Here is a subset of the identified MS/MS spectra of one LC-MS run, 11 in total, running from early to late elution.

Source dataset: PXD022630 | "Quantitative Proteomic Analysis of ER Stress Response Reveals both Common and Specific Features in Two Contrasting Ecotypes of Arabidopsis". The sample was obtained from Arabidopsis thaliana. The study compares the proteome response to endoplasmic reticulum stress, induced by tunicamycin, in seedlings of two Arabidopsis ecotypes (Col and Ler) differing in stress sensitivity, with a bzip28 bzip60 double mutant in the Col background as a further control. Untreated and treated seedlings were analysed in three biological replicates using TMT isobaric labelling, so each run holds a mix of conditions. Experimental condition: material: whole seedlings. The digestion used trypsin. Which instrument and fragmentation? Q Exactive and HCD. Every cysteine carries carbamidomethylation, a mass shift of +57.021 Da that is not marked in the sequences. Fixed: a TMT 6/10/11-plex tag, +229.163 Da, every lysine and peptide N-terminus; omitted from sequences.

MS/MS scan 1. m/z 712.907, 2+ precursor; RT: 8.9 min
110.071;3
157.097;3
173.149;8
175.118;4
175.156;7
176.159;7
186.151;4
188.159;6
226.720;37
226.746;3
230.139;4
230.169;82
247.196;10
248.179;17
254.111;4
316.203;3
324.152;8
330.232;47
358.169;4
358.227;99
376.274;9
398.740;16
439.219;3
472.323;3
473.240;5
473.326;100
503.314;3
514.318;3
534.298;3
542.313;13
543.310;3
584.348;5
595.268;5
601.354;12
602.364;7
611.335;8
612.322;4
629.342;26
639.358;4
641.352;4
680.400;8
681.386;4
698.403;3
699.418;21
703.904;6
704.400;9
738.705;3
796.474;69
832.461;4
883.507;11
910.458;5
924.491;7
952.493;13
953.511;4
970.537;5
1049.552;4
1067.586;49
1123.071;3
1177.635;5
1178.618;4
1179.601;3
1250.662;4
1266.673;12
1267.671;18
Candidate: QPSSPPEPK 99%
Assignments: intact tag at 230.17, int PPE at 324.15, a1 at 330.23, b1 at 358.23, y1 at 376.27, y5^2 at 398.74, y2 at 473.33, a3 at 514.32, y8^2 at 534.30, b3 at 542.31, b3 iso1 at 543.31, int PSSPPE at 595.27, a4 at 601.35, y3 at 602.36, b4-H2O at 611.34, b4-NH3 at 612.32, b4 at 629.34, y4 at 699.42, precursor-H2O^2 at 703.90, precursor-NH3^2 at 704.40, y5 at 796.47, y6 at 883.51, a7 at 924.49, b7 at 952.49, y7-NH3 at 953.51, y7 at 970.54, b8 at 1049.55, y8 at 1067.59

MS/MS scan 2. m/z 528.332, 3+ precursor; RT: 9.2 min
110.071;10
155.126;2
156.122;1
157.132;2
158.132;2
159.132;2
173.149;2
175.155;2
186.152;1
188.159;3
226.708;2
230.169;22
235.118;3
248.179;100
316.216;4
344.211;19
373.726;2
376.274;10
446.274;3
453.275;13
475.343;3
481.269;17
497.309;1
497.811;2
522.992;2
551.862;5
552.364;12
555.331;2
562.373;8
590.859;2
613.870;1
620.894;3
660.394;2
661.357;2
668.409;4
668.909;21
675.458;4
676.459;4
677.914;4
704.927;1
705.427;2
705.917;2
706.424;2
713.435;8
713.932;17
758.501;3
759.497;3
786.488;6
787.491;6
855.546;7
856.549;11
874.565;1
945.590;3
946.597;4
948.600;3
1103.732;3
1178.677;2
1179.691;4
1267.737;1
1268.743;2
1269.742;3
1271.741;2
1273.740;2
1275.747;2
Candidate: YKSRDVK 90%
Assignments: intact tag at 230.17, y4^2 at 373.73, y1 at 376.27, y2 at 475.34, b4^2 at 497.31

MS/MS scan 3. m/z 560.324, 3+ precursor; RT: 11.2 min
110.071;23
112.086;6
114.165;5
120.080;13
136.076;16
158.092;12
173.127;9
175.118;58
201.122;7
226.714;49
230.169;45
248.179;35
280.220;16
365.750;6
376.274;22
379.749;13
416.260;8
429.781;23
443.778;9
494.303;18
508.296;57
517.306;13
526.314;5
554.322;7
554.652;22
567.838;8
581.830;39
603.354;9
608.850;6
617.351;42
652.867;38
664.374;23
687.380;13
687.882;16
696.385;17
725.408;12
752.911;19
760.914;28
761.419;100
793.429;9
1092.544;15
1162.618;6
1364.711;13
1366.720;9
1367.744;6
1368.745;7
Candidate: KGNQEFAASIR 99%
Assignments: imm(R-NH3) at 112.09, imm(F) at 120.08, y1-NH3 at 158.09, int SI-CO at 173.13, y1 at 175.12, int SI at 201.12, intact tag at 230.17, b3^2 at 379.75, b4^2 at 443.78, b5^2 at 508.30, y5 at 517.31, precursor-H2O^3 at 554.32, precursor-NH3^3 at 554.65, b6^2 at 581.83, b7^2 at 617.35, b8^2 at 652.87, y6 at 664.37, b9-H2O^2 at 687.38, b9-H2O^2 iso1 at 687.88, b9^2 at 696.39, y10 at 1092.54

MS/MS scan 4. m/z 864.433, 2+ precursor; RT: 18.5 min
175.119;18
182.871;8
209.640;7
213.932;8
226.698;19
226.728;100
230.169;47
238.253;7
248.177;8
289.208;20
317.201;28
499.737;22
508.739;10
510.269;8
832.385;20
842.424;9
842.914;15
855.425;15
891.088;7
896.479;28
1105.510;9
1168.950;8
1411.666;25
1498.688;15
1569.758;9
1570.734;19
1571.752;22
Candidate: SPSSEDTTALSTFR 90%
Assignments: y1 at 175.12, intact tag at 230.17, a1 at 289.21, b1 at 317.20, y4 at 510.27, b6 at 832.39, precursor-H2O^2 at 855.43, y8 at 896.48, b9 at 1105.51, y13 at 1411.67

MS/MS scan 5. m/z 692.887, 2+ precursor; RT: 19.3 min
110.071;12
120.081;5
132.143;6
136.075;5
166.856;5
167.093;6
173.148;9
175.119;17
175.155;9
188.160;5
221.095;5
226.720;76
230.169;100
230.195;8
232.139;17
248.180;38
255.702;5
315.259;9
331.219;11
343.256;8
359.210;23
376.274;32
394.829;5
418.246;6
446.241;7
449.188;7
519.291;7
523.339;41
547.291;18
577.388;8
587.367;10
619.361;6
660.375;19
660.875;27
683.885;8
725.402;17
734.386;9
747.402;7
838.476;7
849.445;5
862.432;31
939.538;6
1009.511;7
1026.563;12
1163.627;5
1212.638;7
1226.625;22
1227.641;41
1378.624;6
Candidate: ESTISDFK 99%
Assignments: imm(F) at 120.08, intact tag at 230.17, a1 at 331.22, b1 at 359.21, y1 at 376.27, a2 at 418.25, b2 at 446.24, a3 at 519.29, y2 at 523.34, b3 at 547.29, b4 at 660.38, precursor-H2O^2 at 683.89, y4 at 725.40, b5 at 747.40, y5 at 838.48, b6 at 862.43, y6 at 939.54, b7 at 1009.51, y7 at 1026.56

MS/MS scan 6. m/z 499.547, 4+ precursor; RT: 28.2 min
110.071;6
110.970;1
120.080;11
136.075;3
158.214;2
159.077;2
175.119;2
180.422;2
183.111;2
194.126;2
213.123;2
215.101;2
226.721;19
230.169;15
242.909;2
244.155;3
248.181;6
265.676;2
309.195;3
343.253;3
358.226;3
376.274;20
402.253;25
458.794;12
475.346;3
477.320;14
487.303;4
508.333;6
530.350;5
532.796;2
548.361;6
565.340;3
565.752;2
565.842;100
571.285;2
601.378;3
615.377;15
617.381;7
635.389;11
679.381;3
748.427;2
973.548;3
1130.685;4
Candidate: KTDIVDVMSATK 99%
Assignments: int SA at 159.08, int VD at 215.10, intact tag at 230.17, y3-H2O^2 at 265.68, y4-H2O^2 at 309.20, y1 at 376.27, b3^2 at 402.25, b4^2 at 458.79, y2 at 477.32, b5^2 at 508.33, y3-H2O at 530.35, y3 at 548.36, b6^2 at 565.84, b7^2 at 615.38, y4-H2O at 617.38, y4 at 635.39, y5-H2O at 748.43, b6 at 1130.69

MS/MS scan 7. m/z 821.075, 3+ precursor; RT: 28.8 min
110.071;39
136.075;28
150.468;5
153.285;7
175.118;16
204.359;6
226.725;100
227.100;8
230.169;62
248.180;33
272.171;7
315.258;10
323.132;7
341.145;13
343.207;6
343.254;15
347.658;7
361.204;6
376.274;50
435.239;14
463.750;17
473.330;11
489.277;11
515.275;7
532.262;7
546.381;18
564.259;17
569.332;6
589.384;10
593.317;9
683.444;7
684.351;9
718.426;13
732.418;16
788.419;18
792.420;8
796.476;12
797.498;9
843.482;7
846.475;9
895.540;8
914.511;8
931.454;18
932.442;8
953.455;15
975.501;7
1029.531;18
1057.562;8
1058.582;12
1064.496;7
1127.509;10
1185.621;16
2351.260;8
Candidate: LPELNVYGHDYPTEDGSAVR 90%
Assignments: imm(H) at 110.07, imm(Y) at 136.08, y1 at 175.12, intact tag at 230.17, a1 at 315.26, b1 at 343.25, y5 at 489.28, b10^2 at 684.35, b5 at 796.48, b6 at 895.54, y9 at 931.45, y9 iso1 at 932.44

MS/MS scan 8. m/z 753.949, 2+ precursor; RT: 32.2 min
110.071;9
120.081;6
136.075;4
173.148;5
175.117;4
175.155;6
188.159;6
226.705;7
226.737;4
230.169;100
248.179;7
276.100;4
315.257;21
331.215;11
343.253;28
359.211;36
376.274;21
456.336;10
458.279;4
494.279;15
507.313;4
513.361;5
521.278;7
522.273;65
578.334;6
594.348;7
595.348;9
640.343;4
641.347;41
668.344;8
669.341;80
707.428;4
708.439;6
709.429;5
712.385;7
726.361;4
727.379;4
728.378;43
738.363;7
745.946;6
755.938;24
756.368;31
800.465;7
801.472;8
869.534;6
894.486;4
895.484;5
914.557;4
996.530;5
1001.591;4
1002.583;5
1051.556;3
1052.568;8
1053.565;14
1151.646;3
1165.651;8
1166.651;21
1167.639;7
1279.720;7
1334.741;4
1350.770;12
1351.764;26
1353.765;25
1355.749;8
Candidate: ILGTGELSMK 90%
Assignments: intact tag at 230.17, a1 at 315.26, b1 at 343.25, y1 at 376.27, b2 at 456.34, y2 at 507.31, b3 at 513.36, y3 at 594.35, y4 at 707.43, b6 at 800.47, y8 at 1051.56

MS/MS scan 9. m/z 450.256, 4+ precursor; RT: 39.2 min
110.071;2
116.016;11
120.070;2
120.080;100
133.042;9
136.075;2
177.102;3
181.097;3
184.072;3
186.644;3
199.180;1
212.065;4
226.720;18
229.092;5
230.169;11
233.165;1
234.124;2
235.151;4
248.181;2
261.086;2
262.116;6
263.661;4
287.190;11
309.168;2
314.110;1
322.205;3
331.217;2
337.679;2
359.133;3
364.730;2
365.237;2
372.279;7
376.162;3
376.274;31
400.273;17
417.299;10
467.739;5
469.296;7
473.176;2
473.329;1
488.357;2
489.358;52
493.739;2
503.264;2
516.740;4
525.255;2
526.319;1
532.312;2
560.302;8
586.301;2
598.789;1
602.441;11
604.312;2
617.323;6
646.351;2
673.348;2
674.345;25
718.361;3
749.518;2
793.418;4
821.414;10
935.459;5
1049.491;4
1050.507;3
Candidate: GLCGGFNNFIIK 99%
Assignments: imm(F) at 120.08, imm(C(cam)) at 133.04, int NN at 229.09, intact tag at 230.17, int FN-CO at 234.12, int FN at 262.12, b1 at 287.19, a2 at 372.28, int FNN at 376.16, y1 at 376.27, b2 at 400.27, y2 at 489.36, a3 at 532.31, b3 at 560.30, y3 at 602.44, b4 at 617.32, a5 at 646.35, b5 at 674.35, y4 at 749.52, a6 at 793.42, b6 at 821.41, b7 at 935.46, b8 at 1049.49, b8 iso1 at 1050.51

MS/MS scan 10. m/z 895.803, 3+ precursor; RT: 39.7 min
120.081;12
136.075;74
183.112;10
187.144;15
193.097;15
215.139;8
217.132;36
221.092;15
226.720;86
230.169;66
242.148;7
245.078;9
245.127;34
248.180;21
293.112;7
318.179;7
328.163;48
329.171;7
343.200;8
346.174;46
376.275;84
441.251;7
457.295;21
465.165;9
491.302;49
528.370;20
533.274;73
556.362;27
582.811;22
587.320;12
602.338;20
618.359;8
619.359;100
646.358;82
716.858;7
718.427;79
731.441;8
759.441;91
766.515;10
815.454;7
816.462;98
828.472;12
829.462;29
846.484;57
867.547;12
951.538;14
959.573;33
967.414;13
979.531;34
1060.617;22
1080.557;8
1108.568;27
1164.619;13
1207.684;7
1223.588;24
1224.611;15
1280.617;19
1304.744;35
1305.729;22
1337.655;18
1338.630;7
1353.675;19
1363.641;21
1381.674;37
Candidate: TSDLIGYEDGTPFTLQVQDK 99%
Assignments: imm(F) at 120.08, imm(Y) at 136.08, int TL-CO at 187.14, int GY-CO at 193.10, int TL at 215.14, int PF-CO at 217.13, int GY at 221.09, intact tag at 230.17, int LQ at 242.15, int ED at 245.08, int PF at 245.13, int YE at 293.11, int TPF-H2O at 328.16, int TPF-H2O iso1 at 329.17, int TLQ at 343.20, int TPF at 346.17, y1 at 376.28, int GYED at 465.17, y2 at 491.30, b3 at 533.27, int PFTLQ at 587.32, y3-NH3 at 602.34, a4 at 618.36, y3 at 619.36, b4 at 646.36, y4 at 718.43, a5 at 731.44, b5 at 759.44, b6 at 816.46, y5-H2O at 828.47, y5-NH3 at 829.46, y5 at 846.48, a7 at 951.54, y6 at 959.57, b7 at 979.53, y7 at 1060.62, b8 at 1108.57, y8 at 1207.68, b9 at 1223.59, b9 iso1 at 1224.61, b10 at 1280.62, y9 at 1304.74, y9 iso1 at 1305.73, a11 at 1353.68, b11-H2O at 1363.64, b11 at 1381.67

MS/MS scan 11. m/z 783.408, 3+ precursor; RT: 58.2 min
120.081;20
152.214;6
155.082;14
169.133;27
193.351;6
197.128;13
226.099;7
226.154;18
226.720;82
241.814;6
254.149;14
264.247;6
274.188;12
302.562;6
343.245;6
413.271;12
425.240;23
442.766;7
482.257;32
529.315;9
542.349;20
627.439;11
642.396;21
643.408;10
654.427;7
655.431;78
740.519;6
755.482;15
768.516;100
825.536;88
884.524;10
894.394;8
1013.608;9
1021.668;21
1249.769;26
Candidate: AVEILEQLVETGSETMDVR 90%
Assignments: y2 at 274.19, b3 at 529.32, b4 at 642.40, b4 iso1 at 643.41, b5 at 755.48, b6 at 884.52, y8 at 894.39